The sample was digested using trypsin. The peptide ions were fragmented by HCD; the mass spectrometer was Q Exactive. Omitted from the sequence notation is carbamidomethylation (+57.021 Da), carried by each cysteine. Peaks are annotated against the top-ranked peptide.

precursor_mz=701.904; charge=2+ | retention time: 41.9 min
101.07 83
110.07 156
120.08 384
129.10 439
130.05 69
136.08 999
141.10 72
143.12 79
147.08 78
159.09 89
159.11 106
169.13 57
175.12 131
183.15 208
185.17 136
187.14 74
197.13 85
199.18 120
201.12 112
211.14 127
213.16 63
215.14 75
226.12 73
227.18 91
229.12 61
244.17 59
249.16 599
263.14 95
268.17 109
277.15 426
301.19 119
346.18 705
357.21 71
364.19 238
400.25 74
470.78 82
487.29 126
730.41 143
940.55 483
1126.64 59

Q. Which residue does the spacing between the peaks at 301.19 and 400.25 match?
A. Here the gap is 99.06, a match for valine (V) with its residue mass of 99.07.

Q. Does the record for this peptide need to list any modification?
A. None to report.

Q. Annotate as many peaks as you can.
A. 244.17 = y2 | 301.19 = y3 | 400.25 = y4 | 487.29 = y5 | 940.55 = y10 | 470.78 = y10^2+ | 1126.64 = y12 | 277.15 = b2 | 364.19 = b3 | 730.41 = b7 | 129.10 = y1-H2O | 346.18 = b3-H2O | 249.16 = a2 | 169.13 = int(VP-CO) | 183.15 = int(PL-CO) | 197.13 = int(VP) | 201.12 = int(LS) | 211.14 = int(PL) | 268.17 = int(PLG) | 357.21 = int(LGSV) | 136.08 = imm. Y

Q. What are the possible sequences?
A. YLSVPLGSVSVGPK, high, 90%

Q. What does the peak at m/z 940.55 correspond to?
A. At m/z 940.55 the ion is y10, which denotes the last 10 residues (PLGSVSVGPK), charge 1+.

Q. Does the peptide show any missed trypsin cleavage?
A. No missed sites.

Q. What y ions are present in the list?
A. y2, y3, y4, y5, y10 and y12.

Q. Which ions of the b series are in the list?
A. b2, b3 and b7.